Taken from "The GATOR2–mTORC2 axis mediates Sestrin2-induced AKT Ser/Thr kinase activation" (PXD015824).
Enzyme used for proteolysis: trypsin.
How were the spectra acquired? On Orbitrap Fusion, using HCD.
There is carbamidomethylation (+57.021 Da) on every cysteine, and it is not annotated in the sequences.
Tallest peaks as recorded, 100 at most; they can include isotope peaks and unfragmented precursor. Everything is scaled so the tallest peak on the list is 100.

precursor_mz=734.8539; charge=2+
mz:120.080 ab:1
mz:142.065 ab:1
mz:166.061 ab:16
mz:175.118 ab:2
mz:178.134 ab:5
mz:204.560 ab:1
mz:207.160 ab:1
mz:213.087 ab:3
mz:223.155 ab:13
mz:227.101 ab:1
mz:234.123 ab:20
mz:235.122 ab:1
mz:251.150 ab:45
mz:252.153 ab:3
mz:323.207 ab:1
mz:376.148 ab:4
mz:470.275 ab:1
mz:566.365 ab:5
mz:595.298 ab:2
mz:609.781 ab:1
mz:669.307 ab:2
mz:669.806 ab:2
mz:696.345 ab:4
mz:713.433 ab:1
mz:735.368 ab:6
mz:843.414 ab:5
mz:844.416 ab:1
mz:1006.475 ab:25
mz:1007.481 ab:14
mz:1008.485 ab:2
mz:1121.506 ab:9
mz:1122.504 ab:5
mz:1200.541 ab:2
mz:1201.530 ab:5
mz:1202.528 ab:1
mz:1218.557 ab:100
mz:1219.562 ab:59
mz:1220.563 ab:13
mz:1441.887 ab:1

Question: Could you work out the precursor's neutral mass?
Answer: Evaluating 2 × (m/z − 1.00728) gives 1467.693 Da.

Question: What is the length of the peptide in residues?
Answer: Residue count: 11.

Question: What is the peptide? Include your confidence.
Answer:
1. LHPDYFTSFWR, probability 0.99

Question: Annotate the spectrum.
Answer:
m/z 120.080: immonium F
m/z 175.118: y1
m/z 213.087: internal-PD
m/z 223.155: a2
m/z 251.150: b2
m/z 252.153: b2 iso1
m/z 376.148: internal-PDY
m/z 595.298: y4
m/z 609.781: y9(2+)
m/z 669.307: y10-H2O(2+)
m/z 669.806: y10-H2O(2+) iso1
m/z 696.345: y5
m/z 843.414: y6
m/z 844.416: y6 iso1
m/z 1006.475: y7
m/z 1007.481: y7 iso1
m/z 1008.485: y7 iso2
m/z 1121.506: y8
m/z 1122.504: y8 iso1
m/z 1200.541: y9-H2O
m/z 1201.530: y9-NH3
m/z 1202.528: y9-NH3 iso1
m/z 1218.557: y9
m/z 1219.562: y9 iso1
m/z 1220.563: y9 iso2

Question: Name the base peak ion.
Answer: m/z 1218.557 is identified as y9, representing the last 9 residues (PDYFTSFWR), charge 1+.

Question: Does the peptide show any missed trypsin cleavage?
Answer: Zero.

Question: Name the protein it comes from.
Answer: Sestrin-2 (SESN2, P58004), residues 85 to 95.